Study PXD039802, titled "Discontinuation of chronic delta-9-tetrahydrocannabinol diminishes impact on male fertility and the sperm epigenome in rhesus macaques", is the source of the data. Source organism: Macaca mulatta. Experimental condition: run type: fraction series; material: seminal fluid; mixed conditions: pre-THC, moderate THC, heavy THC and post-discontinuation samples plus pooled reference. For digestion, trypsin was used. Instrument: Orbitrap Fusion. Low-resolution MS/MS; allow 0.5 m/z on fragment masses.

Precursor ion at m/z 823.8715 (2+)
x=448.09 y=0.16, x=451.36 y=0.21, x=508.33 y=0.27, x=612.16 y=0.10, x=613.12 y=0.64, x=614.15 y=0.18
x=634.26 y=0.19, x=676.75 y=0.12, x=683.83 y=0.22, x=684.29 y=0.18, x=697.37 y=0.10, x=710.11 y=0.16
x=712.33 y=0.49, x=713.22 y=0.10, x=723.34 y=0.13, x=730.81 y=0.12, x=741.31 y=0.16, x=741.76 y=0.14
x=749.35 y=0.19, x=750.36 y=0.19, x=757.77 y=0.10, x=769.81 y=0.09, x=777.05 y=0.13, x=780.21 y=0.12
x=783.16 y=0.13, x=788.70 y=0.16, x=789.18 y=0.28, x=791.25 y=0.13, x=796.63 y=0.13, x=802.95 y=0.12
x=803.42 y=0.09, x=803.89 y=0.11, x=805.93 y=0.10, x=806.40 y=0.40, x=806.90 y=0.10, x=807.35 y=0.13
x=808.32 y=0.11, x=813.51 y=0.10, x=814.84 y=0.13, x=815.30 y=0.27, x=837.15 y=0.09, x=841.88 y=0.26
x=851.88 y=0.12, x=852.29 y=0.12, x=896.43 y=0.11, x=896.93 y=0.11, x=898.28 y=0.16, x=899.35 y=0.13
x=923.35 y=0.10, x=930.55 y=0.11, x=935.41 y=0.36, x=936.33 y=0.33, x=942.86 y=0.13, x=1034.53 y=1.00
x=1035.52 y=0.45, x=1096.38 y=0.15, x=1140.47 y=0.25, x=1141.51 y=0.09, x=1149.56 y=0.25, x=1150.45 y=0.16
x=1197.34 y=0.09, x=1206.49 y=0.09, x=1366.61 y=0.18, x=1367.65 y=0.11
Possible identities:
1. [TMTpro]-DLTDWVDGC[Carbamidomethyl]DF (confidence 0.99)
Elemental formula: C66[13C]7H104N14[15N]2O25S
Monoisotopic mass: 1645.7255 Da
Order taken from the database: D1-T3, D10-F11
Marked peaks:
613.12,y(5)
614.15,y(5) M+1
634.26,b(3)
712.33,y(6)
713.22,y(6) M+1
749.35,b(4)
814.84,prec-H2O^2+
898.28,y(7)
935.41,b(5)
1034.53,b(6)
1035.52,b(6) M+1
1096.38,y(9)-H2O
1149.56,b(7)
1150.45,b(7) M+1
1206.49,b(8)
1366.61,b(9)
1367.65,b(9) M+1